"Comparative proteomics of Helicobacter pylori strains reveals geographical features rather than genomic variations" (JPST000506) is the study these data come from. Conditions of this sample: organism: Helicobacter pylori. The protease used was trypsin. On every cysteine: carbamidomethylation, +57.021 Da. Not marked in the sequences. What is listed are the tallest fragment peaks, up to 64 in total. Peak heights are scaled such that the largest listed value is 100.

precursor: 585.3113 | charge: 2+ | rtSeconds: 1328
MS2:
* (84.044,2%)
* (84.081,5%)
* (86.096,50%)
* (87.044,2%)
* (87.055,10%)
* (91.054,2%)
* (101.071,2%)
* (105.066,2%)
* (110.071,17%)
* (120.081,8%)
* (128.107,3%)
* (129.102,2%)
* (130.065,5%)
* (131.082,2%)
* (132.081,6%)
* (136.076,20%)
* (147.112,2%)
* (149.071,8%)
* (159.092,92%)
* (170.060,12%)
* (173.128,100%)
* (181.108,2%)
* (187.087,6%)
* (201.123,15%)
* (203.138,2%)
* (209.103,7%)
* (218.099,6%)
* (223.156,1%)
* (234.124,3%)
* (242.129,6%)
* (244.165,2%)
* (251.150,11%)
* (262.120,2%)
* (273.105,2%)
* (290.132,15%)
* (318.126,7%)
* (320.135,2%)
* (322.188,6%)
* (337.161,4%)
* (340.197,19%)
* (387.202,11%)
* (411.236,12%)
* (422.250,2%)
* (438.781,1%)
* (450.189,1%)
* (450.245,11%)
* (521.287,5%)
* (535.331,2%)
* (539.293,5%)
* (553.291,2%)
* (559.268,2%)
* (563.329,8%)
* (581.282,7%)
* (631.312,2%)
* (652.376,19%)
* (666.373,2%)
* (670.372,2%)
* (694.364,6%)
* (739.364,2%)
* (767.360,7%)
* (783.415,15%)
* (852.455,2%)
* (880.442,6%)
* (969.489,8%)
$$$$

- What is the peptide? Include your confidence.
  SIWMLQAHLA (very high, 99%)

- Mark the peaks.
  173.13 is a2, 159.09 is W immonium, 86.10 is L/I immonium, 652.38 is y6, 340.20 is y3, 110.07 is H immonium, 201.12 is b2, 290.13 is int. WM-CO, 783.42 is y7, 411.24 is y4, 387.20 is b3, 450.25 is int. LQAH, 251.15 is int. HL, 969.49 is y8, 318.13 is int. WM, 209.10 is int. AH, 322.19 is y3-H2O, 539.29 is y5, 337.16 is int. QAH, 203.14 is y2, 181.11 is int. AH-CO, 84.04 is Q-NH3 immonium, 559.27 is int. WMLQ, 101.07 is Q immonium, 223.16 is int. HL-CO

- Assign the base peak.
  The ion a2 accounts for m/z 173.128: the first 2 residues (SI), charge 1+, minus CO.

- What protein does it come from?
  DNA protection during starvation protein (dps, P43313, Helicobacter pylori), residues 135 to 144.

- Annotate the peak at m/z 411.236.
  The m/z 411.236 peak is y4, meaning the last 4 residues (AHLA), charge 1+.

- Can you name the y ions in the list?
  y2, y3, y4, y5, y6, y7 and y8.